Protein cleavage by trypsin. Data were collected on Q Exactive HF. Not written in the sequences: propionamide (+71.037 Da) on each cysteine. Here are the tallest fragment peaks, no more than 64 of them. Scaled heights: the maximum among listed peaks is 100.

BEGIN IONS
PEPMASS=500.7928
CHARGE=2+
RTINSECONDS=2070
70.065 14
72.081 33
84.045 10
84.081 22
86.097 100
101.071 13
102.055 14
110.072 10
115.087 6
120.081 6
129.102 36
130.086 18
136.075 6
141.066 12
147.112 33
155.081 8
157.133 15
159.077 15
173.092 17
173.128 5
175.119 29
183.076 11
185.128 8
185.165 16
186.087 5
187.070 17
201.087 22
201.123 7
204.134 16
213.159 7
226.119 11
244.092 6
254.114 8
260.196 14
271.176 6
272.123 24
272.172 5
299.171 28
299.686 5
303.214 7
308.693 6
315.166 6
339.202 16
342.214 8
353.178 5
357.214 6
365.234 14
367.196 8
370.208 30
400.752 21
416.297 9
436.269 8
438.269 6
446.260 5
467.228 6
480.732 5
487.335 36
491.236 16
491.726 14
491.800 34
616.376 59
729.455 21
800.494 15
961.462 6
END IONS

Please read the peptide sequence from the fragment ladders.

The precursor is at m/z 500.7928, its charge is 2+, and its neutral mass is 999.571 Da.

We read the y series from the C-terminus, starting from water plus a proton (19.018):
y1 175.119: +156.101 = R
y2 303.214: +128.095 = K
y3 416.297: +113.083 = L/I
y4 487.335: +71.038 = A
y5 616.376: +129.041 = E
y6 729.455: +113.079 = L/I
y7 800.494: +71.039 = A
Subtracting the last y ion from MH+: 200.08 = maybe A + E; order not shown

The b ions, taken from the N-terminus, build up from a proton (1.007):
b2 201.087: +200.080 = maybe A + E; order not shown
b3 272.123: +71.036 = A

Combined: {200.080}ALEALKR. These steps give only the mass of each gap. Read L as L or I.

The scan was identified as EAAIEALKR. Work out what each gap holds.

EA weighs 200.080, for the gap of 200.080.
Its calculated mass is 999.571 Da, and the precursor gives 999.571.

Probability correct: 0.99
Interpreted peaks: 175.12 y1+, 303.21 y2+, 416.30 y3+, 487.34 y4+, 616.38 y5+, 308.69 y5++, 729.46 y6+, 365.23 y6++, 800.49 y7+, 400.75 y7++, 436.27 y8++, 201.09 b2+, 272.12 b3+, 299.69 y5-H2O++, 183.08 b2-H2O+, 254.11 b3-H2O+, 367.20 b4-H2O+, 102.06 a1+, 173.09 a2+, 157.13 internal AI-CO, 185.13 internal AI, 84.05 immonium E-H2O, 84.08 immonium K-NH3, 86.10 immonium L/I